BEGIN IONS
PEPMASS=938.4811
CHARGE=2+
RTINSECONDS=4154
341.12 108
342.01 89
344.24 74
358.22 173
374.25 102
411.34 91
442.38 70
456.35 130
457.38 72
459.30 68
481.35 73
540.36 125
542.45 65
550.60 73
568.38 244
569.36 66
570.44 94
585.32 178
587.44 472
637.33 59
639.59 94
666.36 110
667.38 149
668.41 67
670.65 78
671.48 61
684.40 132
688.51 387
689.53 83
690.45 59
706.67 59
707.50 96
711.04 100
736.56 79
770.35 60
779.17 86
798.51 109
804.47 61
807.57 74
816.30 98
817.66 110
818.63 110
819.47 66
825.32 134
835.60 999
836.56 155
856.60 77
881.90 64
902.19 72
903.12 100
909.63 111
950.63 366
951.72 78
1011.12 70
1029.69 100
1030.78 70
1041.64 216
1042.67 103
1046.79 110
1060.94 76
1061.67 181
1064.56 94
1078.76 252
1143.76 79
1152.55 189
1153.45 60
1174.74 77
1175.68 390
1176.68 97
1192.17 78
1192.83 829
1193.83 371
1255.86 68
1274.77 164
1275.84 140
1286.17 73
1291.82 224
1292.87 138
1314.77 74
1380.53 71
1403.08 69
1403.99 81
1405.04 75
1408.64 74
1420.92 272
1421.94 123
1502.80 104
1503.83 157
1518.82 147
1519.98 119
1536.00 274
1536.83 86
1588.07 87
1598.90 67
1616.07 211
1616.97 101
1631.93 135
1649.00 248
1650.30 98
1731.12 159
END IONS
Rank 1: [Carbamidomethyl]-GLIDEVNQDFTGRINK - strong, 85%; or none of these - very weak, 15%
Formula: C80H130N24O28
Matched intensity: 64%
Cleavages seen: 12 of 15
Neutral mass: 1874.948 Da
Order not fixed by the main ion series: G1-L2, G12-R13, N15-K16
Annotated peaks: 374.25: y3+ | 587.44: y5+ | 688.51: y6+ | 835.60: y7+ | 950.63: y8+ | 1078.76: y9+ | 1192.83: y10+ | 1291.82: y11+ | 1420.92: y12+ | 711.04: y12++ | 1536.00: y13+ | 1649.00: y14+ | 825.32: y14++ | 456.35: b4+ | 585.32: b5+ | 684.40: b6+ | 798.51: b7+ | 1041.64: b9+ | 1502.80: b13+ | 1616.07: b14+ | 570.44: y5-NH3+ | 670.65: y6-H2O+ | 817.66: y7-H2O+ | 1061.67: y9-NH3+ | 1174.74: y10-H2O+ | 1175.68: y10-NH3+ | 1274.77: y11-NH3+ | 1518.82: y13-NH3+ | 1631.93: y14-NH3+ | 909.63: b8-NH3+ | 1598.90: b14-NH3+ | 689.53: y6+ isotope | 836.56: y7+ isotope | 951.72: y8+ isotope | 1042.67: b9+ isotope | 1176.68: y10-NH3+ isotope | 1193.83: y10+ isotope | 1275.84: y11-NH3+ isotope | 1292.87: y11+ isotope | 1421.94: y12+ isotope | 1519.98: y13-NH3+ isotope | 1536.83: y13+ isotope | 1616.97: b14+ isotope

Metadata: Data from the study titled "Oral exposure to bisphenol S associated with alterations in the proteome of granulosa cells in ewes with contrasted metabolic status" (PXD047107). Taxon: Ovis aries. Sample conditions: strain: Ile-de-France; material: granulosa cells from preovulatory follicles; fraction: gel band 3. Proteins were subjected to digestion with trypsin. Mass spectrometer: LTQ Orbitrap Velos. The fragment scans are low resolution (about ±0.5 m/z).